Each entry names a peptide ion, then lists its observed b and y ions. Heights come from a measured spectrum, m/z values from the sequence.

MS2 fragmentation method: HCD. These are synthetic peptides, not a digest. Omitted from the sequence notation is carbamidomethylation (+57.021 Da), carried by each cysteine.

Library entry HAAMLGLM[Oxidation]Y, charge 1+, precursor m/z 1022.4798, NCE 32
411.1809/1.000 <b4>
280.1404/0.890 <b3>
209.1033/0.840 <b2>
524.2650/0.630 <b5>
581.2864/0.590 <b6>
694.3705/0.570 <b7>
329.1166/0.280 <y2>
841.4059/0.120 <b8>
612.3062/0.090 <y5>
442.2006/0.050 <y3>
499.2221/0.040 <y4>
743.3466/0.040 <y6>
814.3838/0.030 <y7>

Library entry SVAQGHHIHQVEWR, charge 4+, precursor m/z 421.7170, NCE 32
854.4268/1.000 <y6>
589.3093/0.960 <y4>
649.8287/0.960 <y10 2+>
717.3679/0.900 <y5>
552.7885/0.820 <y8 2+>
490.2408/0.710 <y3>
427.7170/0.610 <y6 2+>
361.1983/0.580 <y2>
187.1077/0.520 <b2>
499.9201/0.470 <y12 3+>
967.5108/0.420 <y7>
175.1190/0.310 <y1>
621.3180/0.280 <y9 2+>
1104.5697/0.220 <y8>
484.2591/0.150 <y7 2+>
476.2411/0.130 <y11 3+>
433.5549/0.120 <y10 3+>
749.3765/0.100 <y12 2+>
414.5477/0.090 <y9 3+>
713.8580/0.040 <y11 2+>
548.2758/0.030 <b10 2+>
258.1448/0.020 <b3>
359.1876/0.020 <y5 2+>

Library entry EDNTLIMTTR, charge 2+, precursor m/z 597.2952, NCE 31
621.3389/1.000 <y5>
508.2548/0.730 <y4>
734.4229/0.440 <y6>
377.2143/0.200 <y3>
835.4706/0.150 <y7>
949.5135/0.110 <y8>
245.0768/0.070 <b2>
175.1190/0.060 <y1>
276.1666/0.060 <y2>
460.1674/0.060 <b4>
359.1198/0.040 <b3>
311.1731/0.020 <y5 2+>
573.2515/0.020 <b5>
1064.5405/0.020 <y9>

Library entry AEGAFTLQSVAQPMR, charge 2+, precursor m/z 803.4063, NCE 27
403.2122/1.000 <y3>
916.4669/0.860 <y8>
788.4083/0.810 <y7>
1130.5986/0.740 <y10>
1029.5510/0.680 <y9>
602.3079/0.610 <y5>
531.2708/0.320 <y4>
175.1190/0.280 <y1>
258.1085/0.270 <b3>
701.3763/0.270 <y6>
1277.6671/0.270 <y11>
690.3457/0.170 <b7>
329.1456/0.160 <b4>
818.4043/0.140 <b8>
476.2140/0.080 <b5>
1075.5419/0.080 <b11>
1203.6005/0.060 <b12>
201.0870/0.050 <b2>
577.2617/0.050 <b6>

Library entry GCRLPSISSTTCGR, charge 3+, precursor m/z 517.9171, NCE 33
768.3305/1.000 <y7>
671.3293/0.790 <b6>
681.2985/0.760 <y6>
493.2188/0.630 <y4>
594.2664/0.570 <y5>
784.4134/0.290 <b7>
392.1711/0.270 <y3>
336.1683/0.230 <b6 2+>
487.2446/0.220 <b4>
374.1605/0.140 <b3>
175.1190/0.090 <y1>
292.6523/0.090 <b5 2+>
871.4454/0.090 <b8>
232.1404/0.080 <y2>
392.7104/0.080 <b7 2+>
436.2263/0.070 <b8 2+>
881.4146/0.060 <y8>
247.1130/0.050 <y4 2+>
667.8459/0.040 <y12 2+>
968.4466/0.040 <y9>
218.0594/0.030 <b2>
297.6368/0.030 <y5 2+>
479.7424/0.020 <b9 2+>
958.4775/0.020 <b9>
244.1259/0.010 <b4 2+>

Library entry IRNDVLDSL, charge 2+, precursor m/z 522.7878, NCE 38
499.2623/1.000 <b4>
598.3307/0.680 <b5>
826.4418/0.660 <b7>
219.1339/0.340 <y2>
132.1019/0.310 <y1>
711.4148/0.260 <b6>
913.4738/0.090 <b8>
250.1348/0.070 <b4 2+>
270.1924/0.050 <b2>
384.2354/0.030 <b3>
334.1609/0.010 <y3>

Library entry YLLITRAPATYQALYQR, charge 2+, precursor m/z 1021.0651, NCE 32
1210.6215/1.000 <y10>
277.1547/0.740 <b2>
1281.6586/0.620 <y11>
175.1190/0.570 <y1>
390.2387/0.560 <b3>
760.4716/0.340 <b6>
731.9062/0.240 <b13 2+>
1575.8893/0.230 <b14>
1867.0112/0.230 <b16>
1462.8053/0.190 <b13>
831.5087/0.180 <b7>
696.3877/0.140 <b12 2+>
941.4839/0.130 <y7>
1100.6462/0.130 <b10>
769.9073/0.110 <y13 2+>
1738.9526/0.110 <b15>
503.3228/0.100 <b4>
719.3835/0.100 <y12 2+>
826.4493/0.100 <y14 2+>
1391.7682/0.100 <b12>
303.1775/0.090 <y2>
1263.7096/0.090 <b11>
650.3621/0.080 <y5>
882.9914/0.080 <y15 2+>
1042.5316/0.080 <y8>
466.2408/0.070 <y3>
778.4206/0.060 <y6>
605.8144/0.050 <y10 2+>
939.5334/0.050 <y16 2+>
579.3250/0.040 <y4>
604.3705/0.040 <b5>

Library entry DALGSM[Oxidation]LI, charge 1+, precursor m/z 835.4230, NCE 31
591.2443/1.000 <b6>
392.2214/0.942 <y3>
300.1554/0.769 <b3>
357.1768/0.673 <b4>
649.3589/0.596 <y6>
444.2089/0.539 <b5>
187.0713/0.423 <b2>
704.3284/0.423 <b7>
245.1860/0.269 <y2>
479.2534/0.250 <y4>

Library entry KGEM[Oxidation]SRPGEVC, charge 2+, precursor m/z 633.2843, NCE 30
544.2637/1.000 <b10 2+>
1137.4663/0.940 <y10>
179.0485/0.730 <y1>
561.2337/0.470 <y5>
494.7295/0.460 <b9 2+>
705.3348/0.330 <b6>
278.1169/0.230 <y2>
1087.5200/0.200 <b10>
951.4023/0.190 <y8>
315.1663/0.170 <b3>
804.3669/0.170 <y7>
1080.4448/0.170 <y9>
186.1237/0.130 <b2>
988.4517/0.130 <b9>
717.3348/0.070 <y6>

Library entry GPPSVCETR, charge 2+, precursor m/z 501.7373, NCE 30
848.3931/1.000 <y7>
155.0815/0.270 <b2>
751.3403/0.150 <y6>
473.2266/0.090 <y8 2+>
565.2399/0.090 <y4>
424.7002/0.070 <y7 2+>
664.3083/0.060 <y5>
276.1666/0.050 <y2>
175.1190/0.020 <y1>
252.1343/0.020 <b3>
339.1663/0.010 <b4>

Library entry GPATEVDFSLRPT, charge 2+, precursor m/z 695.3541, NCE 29
835.4308/1.000 <y7>
934.4993/0.940 <y8>
1063.5419/0.670 <y9>
155.0815/0.650 <b2>
1164.5895/0.610 <y10>
720.4039/0.510 <y6>
226.1186/0.460 <b3>
217.1183/0.340 <y2>
573.3355/0.330 <y5>
1235.6266/0.290 <y11>
327.1663/0.250 <b4>
373.2194/0.200 <y3>
1173.5898/0.180 <b11>
456.2089/0.160 <b5>
486.3035/0.120 <y4>
587.2986/0.110 <b11 2+>
555.2773/0.090 <b6>
666.8433/0.080 <y12 2+>
670.3043/0.040 <b7>
120.0655/0.030 <y1>
635.8250/0.020 <b12 2+>
817.3727/0.020 <b8>
904.4047/0.020 <b9>
582.7984/0.010 <y10 2+>
1017.4888/0.010 <b10>

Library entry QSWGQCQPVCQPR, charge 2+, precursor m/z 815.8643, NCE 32
756.3821/1.000 <y6>
1044.4713/0.370 <y8>
1229.5514/0.310 <y10>
272.1717/0.300 <y2>
884.4407/0.210 <y7>
560.2609/0.190 <y4>
1415.6307/0.110 <y11>
400.2303/0.100 <y3>
1172.5299/0.070 <y9>
175.1190/0.060 <y1>
216.0979/0.060 <b2>
659.3293/0.060 <y5>
459.1987/0.050 <b4>
402.1772/0.030 <b3>
587.2573/0.030 <b5>
708.3190/0.030 <y11 2+>
747.2879/0.030 <b6>
1502.6627/0.030 <y12>
378.6947/0.020 <y6 2+>